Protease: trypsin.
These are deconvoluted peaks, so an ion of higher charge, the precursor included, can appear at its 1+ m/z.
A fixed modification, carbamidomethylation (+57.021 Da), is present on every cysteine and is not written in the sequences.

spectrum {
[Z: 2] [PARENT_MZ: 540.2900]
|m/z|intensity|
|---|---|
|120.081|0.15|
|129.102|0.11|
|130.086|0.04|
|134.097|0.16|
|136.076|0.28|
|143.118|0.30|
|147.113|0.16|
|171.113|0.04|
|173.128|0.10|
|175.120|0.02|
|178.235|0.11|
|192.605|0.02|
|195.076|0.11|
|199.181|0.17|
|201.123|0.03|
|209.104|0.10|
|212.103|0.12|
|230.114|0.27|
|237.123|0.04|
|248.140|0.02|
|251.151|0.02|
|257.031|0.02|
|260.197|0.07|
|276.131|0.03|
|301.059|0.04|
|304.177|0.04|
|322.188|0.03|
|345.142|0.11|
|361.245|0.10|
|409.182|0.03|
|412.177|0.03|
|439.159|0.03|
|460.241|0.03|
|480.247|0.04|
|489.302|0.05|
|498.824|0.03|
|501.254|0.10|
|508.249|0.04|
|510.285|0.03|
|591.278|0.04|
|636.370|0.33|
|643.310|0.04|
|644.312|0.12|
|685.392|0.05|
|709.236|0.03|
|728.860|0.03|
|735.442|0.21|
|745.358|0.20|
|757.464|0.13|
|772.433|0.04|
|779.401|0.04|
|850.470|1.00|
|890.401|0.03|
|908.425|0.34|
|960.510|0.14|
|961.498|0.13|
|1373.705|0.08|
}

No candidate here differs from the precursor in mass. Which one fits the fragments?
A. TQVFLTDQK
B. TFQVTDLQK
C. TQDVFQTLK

C, which is TQDVFQTLK. Matched b and y ions: 3 for A, 1 for B and 10 for C.

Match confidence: 99%
Annotation: 147.113 [y1+], 260.197 [y2+], 361.245 [y3+], 489.302 [y4+], 636.370 [y5+], 735.442 [y6+], 850.470 [y7+], 230.114 [b2+], 345.142 [b3+], 591.278 [b5+], 129.102 [y1-H2O+], 130.086 [y1-NH3+], 960.510 [y8-H2O+], 961.498 [y8-NH3+], 212.103 [b2-H2O+], 120.081 [Imm-F]